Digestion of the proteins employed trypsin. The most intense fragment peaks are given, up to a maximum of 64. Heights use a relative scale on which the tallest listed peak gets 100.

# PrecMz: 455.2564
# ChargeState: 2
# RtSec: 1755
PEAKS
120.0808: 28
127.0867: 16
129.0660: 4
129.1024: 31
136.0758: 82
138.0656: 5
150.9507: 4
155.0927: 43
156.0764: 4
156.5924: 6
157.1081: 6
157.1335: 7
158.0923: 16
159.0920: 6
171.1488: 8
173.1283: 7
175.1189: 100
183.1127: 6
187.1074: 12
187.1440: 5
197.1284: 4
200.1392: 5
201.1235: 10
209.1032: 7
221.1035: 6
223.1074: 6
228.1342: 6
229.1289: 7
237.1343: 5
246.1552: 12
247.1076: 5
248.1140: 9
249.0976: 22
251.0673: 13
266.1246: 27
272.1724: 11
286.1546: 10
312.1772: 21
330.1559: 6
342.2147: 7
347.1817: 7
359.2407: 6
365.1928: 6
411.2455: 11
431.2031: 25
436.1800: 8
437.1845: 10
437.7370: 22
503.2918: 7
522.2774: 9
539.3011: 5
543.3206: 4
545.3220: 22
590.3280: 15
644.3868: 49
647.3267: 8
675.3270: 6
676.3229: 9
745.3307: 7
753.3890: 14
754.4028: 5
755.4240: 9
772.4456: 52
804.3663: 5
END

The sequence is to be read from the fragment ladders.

The precursor m/z of 455.2564 at charge 2+ translates to a neutral mass of 908.498 Da.

Starting from water plus a proton (19.018), the y series reads from the C-terminus:
y1 175.1189: +156.1011 = R
y2 246.1552: +71.0363 = A
y3 359.2407: +113.0855 = L/I
y4 545.3220: +186.0813 = W
y5 644.3868: +99.0648 = V
y6 772.4456: +128.0588 = Q
Interval from the last y ion to the full peptide (MH+): 137.06 = H

For the b series, read from the N-terminus and start from a proton (1.007):
b2 266.1246: +265.1173 = a mass that would fit H + Q
b3 365.1928: +99.0682 = V

The peptide matched here is HQVWLAR; its mass is calculated as 908.498 Da. The ladders do not distinguish L from I.

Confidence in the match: 0.99
Assignments:
* 175.12 = y1
* 246.16 = y2
* 359.24 = y3
* 545.32 = y4
* 644.39 = y5
* 772.45 = y6
* 266.12 = b2
* 365.19 = b3
* 157.11 = y1-H2O
* 158.09 = y1-NH3
* 229.13 = y2-NH3
* 342.21 = y3-NH3
* 755.42 = y6-NH3
* 248.11 = b2-H2O
* 249.10 = b2-NH3
* 347.18 = b3-H2O
* 647.33 = b5-NH3
* 159.09 = imm. W